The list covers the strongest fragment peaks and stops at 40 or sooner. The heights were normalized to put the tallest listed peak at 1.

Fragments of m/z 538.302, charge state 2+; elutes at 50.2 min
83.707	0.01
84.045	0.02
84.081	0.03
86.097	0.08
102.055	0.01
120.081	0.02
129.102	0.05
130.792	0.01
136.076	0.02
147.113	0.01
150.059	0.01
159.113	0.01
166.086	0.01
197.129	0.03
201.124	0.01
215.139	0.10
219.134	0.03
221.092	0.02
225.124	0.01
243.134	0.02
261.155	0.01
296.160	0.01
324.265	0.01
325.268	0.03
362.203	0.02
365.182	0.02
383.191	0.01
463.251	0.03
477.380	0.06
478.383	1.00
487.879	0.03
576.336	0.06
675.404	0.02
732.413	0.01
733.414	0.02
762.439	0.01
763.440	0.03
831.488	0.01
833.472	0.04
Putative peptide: EIASVLTSQK
Confidence in the match: 99%
Elemental formula: C46H82N12O17; Calculated mass: 1074.5921 Da; Matched intensity: 28%; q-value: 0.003; Observed mass: 1074.589 Da; Order taken from the database: E1-I2, S8-Q9
Identified fragments:
* 147.113 = y1
* 362.203 = y3
* 463.251 = y4
* 576.336 = y5
* 675.404 = y6
* 762.439 = y7
* 833.472 = y8
* 243.134 = b2
* 129.102 = y1-18
* 225.124 = b2-18
* 296.160 = b3-18
* 383.191 = b4-18
* 102.055 = a1
* 215.139 = a2
* 84.045 = imm. E-18
* 84.081 = imm. K-17
* 86.097 = imm. L/I

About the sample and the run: Source species: Homo sapiens. About 98 million thawed leukemic blasts were snap-frozen. MHC class I peptides were immunopurified and analysed by label-free LC-MS/MS on a Q Exactive HF, mostly in two technical replicates per sample. Sample details: material: leukemic blasts; clinical group: acute myeloid leukemia; extract: MHC class I peptides. Enzyme: none (no digestion step). Instrument | Q Exactive HF.